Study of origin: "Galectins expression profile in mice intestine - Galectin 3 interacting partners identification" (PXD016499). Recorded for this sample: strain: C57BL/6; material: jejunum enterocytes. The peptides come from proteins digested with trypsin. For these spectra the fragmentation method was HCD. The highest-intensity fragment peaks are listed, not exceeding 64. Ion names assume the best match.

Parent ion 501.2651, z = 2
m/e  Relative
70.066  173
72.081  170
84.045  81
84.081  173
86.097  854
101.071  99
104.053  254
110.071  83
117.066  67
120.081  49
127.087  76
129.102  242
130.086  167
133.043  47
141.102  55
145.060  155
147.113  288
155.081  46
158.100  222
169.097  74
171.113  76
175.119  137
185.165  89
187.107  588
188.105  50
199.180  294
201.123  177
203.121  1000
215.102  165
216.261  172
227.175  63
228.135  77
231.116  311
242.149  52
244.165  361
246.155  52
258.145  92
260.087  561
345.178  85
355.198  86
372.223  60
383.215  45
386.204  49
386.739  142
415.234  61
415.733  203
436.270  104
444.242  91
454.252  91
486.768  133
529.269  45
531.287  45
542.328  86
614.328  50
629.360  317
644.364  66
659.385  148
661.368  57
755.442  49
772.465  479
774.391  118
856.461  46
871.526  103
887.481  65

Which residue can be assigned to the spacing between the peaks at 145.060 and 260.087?
A difference of 115.027 is observed; it matches aspartate (D), residue mass 115.027.

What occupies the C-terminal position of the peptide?
Lysine, symbol K.

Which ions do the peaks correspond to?
| m/z | ion |
|---|---|
| 70.066 | imm. P |
| 72.081 | imm. V |
| 84.045 | imm. Q-NH3 |
| 84.081 | imm. K-NH3 |
| 86.097 | imm. L/I |
| 101.071 | imm. Q |
| 117.066 | a2 |
| 129.102 | y1-H2O |
| 130.086 | y1-NH3 |
| 145.060 | b2 |
| 147.113 | y1 |
| 244.165 | y2 |
| 258.145 | internal SAV |
| 260.087 | b3 |
| 355.198 | y3-NH3 |
| 372.223 | y3 |
| 386.204 | internal SAVQ |
| 542.328 | y5 |
| 629.360 | y6 |

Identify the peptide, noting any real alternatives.
SGDISAVQPK
Assignment confidence: firm
Could also be: -